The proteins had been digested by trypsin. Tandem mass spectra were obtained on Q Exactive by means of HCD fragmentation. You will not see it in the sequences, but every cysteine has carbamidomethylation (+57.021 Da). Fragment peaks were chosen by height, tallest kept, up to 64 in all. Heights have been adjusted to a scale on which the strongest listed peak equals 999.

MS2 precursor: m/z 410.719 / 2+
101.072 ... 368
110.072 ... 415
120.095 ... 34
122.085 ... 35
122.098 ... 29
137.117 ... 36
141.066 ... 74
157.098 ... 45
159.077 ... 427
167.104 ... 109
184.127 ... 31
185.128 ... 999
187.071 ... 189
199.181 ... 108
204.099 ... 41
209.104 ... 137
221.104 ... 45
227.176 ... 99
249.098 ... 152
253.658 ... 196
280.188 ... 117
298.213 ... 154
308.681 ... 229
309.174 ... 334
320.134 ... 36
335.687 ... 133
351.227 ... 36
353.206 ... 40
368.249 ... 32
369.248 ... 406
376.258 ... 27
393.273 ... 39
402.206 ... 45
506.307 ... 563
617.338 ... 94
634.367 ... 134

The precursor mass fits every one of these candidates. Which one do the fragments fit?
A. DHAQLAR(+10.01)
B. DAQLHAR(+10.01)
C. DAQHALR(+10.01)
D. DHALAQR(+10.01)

C (DAQHALR(+10.01)). The b and y ions that match come to 3 for A, 6 for B, 8 for C and 2 for D.

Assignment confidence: very strong
Fragment matches: 101.07 = imm. Q | 110.07 = imm. H | 159.08 = a2 | 185.13 = y1 | 187.07 = b2 | 209.10 = int HA | 253.66 = y4++ | 298.21 = y2 | 309.17 = y5-NH3++ | 353.21 = y6++ | 369.25 = y3 | 402.21 = parent-NH3++ | 506.31 = y4 | 617.34 = y5-NH3 | 634.37 = y5